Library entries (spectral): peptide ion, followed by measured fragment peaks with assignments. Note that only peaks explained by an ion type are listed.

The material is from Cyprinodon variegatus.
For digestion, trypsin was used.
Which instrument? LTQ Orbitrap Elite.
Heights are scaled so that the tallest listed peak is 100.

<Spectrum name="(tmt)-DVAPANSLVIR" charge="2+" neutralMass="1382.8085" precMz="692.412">
<mass>158.092 175.119 230.170 271.177 283.140 288.203 345.197 370.171 416.271 444.266 483.256 487.308 515.302 587.385 683.392 772.462 797.436 866.455 869.520 884.463 940.559 997.549 1039.624 1383.815</mass>
<int>12 57 92 15 27 11 94 17 35 35 10 16 100 8 50 14 19 13 59 36 31 9 58 89</int>
<ann>"y1-NH3" "y1" "tag ion" "y2-NH3" "internal-PAN" "y2" "b1" "internal-PANS" "a2" "b2" "internal-PANSL" "a3" "b3" "y5" "b5" "y7" "b6" "b7-H2O" "y8" "b7" "y9" "b8" "y10" "parent"</ann>
</Spectrum>
Confidence: 99%

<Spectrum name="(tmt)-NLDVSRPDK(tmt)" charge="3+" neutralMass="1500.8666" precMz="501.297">
<mass>112.087 230.170 316.219 344.213 376.276 429.302 457.297 491.303 572.324 588.355 671.392 758.423 930.555 1126.603 1158.665 1501.872</mass>
<int>8 100 8 23 59 5 12 15 84 65 11 8 34 18 7 21</int>
<ann>"immonium R-NH3" "tag ion" "a1" "b1" "y1" "a2" "b2" "y2" "b3" "y3" "b4" "b5" "y6" "b8" "y8" "parent"</ann>
</Spectrum>
Confidence: 99%